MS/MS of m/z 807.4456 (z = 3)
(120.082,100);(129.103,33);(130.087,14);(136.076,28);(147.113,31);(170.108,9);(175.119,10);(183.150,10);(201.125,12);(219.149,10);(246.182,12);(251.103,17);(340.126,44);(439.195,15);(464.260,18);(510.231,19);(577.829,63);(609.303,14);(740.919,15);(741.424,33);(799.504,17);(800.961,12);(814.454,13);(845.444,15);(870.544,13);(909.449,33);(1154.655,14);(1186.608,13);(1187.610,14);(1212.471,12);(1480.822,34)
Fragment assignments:
175.119  y1 +R
799.504  y7
870.544  y8 +A
1480.822  y14
740.919  y14^2+
814.454  y15^2+ +F
340.126  b3 +DSH
439.195  b4 +V
510.231  b5 +A
609.303  b6 +V
201.125  internal-TV
120.082  immonium F
Putative peptide: DSHVAVLAFPFGTHAAPLLTVTR, probability 90%
Modifications: none | Theoretical neutral mass: 2419.3012 Da | Precursor error: +5.7 ppm | Explained intensity: 44% | Cleavages seen: 9 of 22 | Measured neutral mass: 2419.315 Da

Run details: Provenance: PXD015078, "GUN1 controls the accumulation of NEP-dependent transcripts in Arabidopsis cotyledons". The sample material stems from Arabidopsis thaliana. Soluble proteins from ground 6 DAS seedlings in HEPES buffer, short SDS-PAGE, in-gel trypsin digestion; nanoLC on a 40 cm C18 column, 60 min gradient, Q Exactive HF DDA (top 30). Proteolysis was carried out with trypsin.